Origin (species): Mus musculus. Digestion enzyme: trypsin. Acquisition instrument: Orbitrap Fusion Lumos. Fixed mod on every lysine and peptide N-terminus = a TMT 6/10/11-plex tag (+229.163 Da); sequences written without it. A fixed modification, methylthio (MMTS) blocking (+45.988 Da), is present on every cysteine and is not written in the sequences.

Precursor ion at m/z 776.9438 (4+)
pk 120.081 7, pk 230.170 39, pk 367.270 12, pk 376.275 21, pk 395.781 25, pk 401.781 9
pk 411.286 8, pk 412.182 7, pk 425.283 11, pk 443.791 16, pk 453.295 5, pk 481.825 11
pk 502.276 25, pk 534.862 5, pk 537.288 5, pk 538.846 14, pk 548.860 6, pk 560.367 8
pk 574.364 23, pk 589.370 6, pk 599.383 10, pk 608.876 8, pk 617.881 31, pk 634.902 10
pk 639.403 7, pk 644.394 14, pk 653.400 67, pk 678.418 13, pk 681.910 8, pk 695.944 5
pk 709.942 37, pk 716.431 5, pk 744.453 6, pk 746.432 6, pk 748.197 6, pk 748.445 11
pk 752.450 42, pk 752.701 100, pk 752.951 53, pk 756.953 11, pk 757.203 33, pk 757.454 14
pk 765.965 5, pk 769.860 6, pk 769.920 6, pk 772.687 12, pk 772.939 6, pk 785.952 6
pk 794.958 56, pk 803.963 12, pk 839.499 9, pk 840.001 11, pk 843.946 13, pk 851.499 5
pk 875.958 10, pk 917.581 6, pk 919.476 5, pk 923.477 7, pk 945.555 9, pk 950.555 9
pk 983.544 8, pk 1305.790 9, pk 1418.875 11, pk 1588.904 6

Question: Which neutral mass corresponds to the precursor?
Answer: Take the m/z, subtract 1.00728, multiply what remains by 4, and you get 3103.746 Da.

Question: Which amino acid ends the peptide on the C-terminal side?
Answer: That is lysine (K).

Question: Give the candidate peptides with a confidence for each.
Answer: YKVLNASAIPEGQFIDS[+79.9663]KK
Match confidence: high

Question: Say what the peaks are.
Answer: imm F = 120.081; intact tag = 230.170; y2++ = 367.270; y1 = 376.275; y3-H3PO4++ = 401.781; internal PEGQ = 412.182; b3++ = 425.283; b4++ = 481.825; b5++ = 538.846; b6++ = 574.364; y6-H3PO4++ = 589.370; b7-H2O++ = 608.876; b7++ = 617.881; b8-H2O++ = 644.394; b8++ = 653.400; y8-H3PO4++ = 681.910; b9++ = 709.942; y9-H3PO4++ = 746.432; prec-H3PO4++++ = 752.450; prec-H3PO4++++ M+1 = 752.701; prec-H3PO4++++ M+2 = 752.951; prec-NH3++++ = 772.687; prec-NH3++++ M+1 = 772.939; y10-H3PO4++ = 794.958; y10++ = 843.946; b12++ = 851.499; y4-H3PO4 = 917.581; b8 = 1305.790; b9 = 1418.875; y10-H3PO4 = 1588.904

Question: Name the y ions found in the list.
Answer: y1, y2 and y10.